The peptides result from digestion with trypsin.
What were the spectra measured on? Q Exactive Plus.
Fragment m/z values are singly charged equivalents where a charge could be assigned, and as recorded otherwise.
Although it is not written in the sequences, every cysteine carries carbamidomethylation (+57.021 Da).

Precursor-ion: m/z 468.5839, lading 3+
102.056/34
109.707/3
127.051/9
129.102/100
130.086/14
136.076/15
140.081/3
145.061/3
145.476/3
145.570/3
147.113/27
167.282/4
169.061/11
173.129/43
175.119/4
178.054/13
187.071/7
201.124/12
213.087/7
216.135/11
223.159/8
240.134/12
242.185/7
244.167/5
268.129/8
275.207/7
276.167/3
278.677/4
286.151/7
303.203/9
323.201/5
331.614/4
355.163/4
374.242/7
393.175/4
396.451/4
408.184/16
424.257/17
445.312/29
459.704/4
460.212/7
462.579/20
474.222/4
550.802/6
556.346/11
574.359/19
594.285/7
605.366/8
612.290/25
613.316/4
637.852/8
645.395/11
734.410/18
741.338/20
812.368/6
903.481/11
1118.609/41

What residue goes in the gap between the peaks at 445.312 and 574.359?
Gap: 129.047 | Match: glutamate (E) | Residue mass: 129.043

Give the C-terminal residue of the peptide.
K, that is, lysine.

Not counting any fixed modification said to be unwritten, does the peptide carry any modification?
The answer is no.

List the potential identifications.
EGVSKEEAEGLKK
Assignment confidence: very strong

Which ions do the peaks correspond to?
102.056 = a1, 129.102 = y1-H2O, 130.086 = y1-NH3, 147.113 = y1, 169.061 = b2-H2O, 187.071 = b2, 216.135 = int. SK, 223.159 = y4^2+, 242.185 = int. LK, 268.129 = b3-H2O, 275.207 = y2, 278.677 = y5-H2O^2+, 323.201 = y6^2+, 355.163 = b4-H2O, 445.312 = y4, 462.579 = prec-H2O^3+, 474.222 = int. SKEE, 550.802 = y10-H2O^2+, 556.346 = y5-H2O, 574.359 = y5, 637.852 = y12^2+, 645.395 = y6, 741.338 = b7-H2O, 812.368 = b8-H2O, 903.481 = y8, 1118.609 = y10

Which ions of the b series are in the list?
b2.